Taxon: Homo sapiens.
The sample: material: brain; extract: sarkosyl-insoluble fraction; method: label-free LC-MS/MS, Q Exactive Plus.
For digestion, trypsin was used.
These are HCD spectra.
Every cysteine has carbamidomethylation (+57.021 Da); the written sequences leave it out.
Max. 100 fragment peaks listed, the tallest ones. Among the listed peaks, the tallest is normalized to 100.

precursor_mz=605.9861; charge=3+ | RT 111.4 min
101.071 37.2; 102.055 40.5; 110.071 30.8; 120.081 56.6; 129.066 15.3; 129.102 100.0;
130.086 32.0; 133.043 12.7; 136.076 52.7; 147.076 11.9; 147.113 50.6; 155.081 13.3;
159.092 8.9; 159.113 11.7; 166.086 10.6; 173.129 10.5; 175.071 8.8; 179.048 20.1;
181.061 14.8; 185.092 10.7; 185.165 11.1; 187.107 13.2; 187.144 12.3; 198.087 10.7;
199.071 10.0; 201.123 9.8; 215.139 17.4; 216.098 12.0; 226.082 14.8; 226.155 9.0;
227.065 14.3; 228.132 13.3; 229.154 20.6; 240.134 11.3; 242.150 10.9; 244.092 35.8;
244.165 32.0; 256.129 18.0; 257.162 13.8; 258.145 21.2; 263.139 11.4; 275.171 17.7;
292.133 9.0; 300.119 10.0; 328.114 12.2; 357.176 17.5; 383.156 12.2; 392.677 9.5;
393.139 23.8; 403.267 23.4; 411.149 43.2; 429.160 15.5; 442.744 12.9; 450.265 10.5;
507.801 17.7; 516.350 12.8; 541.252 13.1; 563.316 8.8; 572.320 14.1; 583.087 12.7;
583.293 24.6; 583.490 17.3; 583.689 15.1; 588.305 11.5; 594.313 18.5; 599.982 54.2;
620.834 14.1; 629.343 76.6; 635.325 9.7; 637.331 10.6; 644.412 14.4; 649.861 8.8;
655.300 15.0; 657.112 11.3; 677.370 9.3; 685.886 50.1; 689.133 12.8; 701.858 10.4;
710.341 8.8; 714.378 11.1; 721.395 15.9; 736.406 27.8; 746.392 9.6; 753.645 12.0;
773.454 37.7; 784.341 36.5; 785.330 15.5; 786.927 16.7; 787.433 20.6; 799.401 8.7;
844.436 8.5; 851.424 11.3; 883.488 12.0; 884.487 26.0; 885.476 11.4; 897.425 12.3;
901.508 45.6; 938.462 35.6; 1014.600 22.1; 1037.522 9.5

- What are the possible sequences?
  QDTTLNELQEQLKQK - 99%

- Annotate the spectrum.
  m/z 147.113: y1
m/z 275.171: y2
m/z 403.267: y3
m/z 516.350: y4
m/z 644.412: y5
m/z 773.454: y6
m/z 901.508: y7
m/z 1014.600: y8
m/z 507.801: y8^2+
m/z 572.320: y9^2+
m/z 629.343: y10^2+
m/z 685.886: y11^2+
m/z 736.406: y12^2+
m/z 786.927: y13^2+
m/z 844.436: y14^2+
m/z 244.092: b2
m/z 129.102: y1-18
m/z 130.086: y1-17
m/z 257.162: y2-18
m/z 258.145: y2-17
m/z 883.488: y7-18
m/z 884.487: y7-17
m/z 442.744: y7-17^2+
m/z 563.316: y9-18^2+
m/z 620.834: y10-17^2+
m/z 677.370: y11-17^2+
m/z 226.082: b2-18
m/z 227.065: b2-17
m/z 328.114: b3-17
m/z 429.160: b4-17
m/z 655.300: b6-18
m/z 784.341: b7-18
m/z 785.330: b7-17
m/z 897.425: b8-18
m/z 101.071: a1
m/z 216.098: a2
m/z 599.982: p-18^3+
m/z 187.144: int(TL-28)
m/z 215.139: int(TL)
m/z 228.132: int(LN)
m/z 242.150: int(LQ)
m/z 357.176: int(LNE)
m/z 102.055: E immonium
m/z 787.433: y13^2+ 13C

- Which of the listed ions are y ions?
  y1, y2, y3, y4, y5, y6, y7, y8, y9, y10, y11, y12, y13 and y14.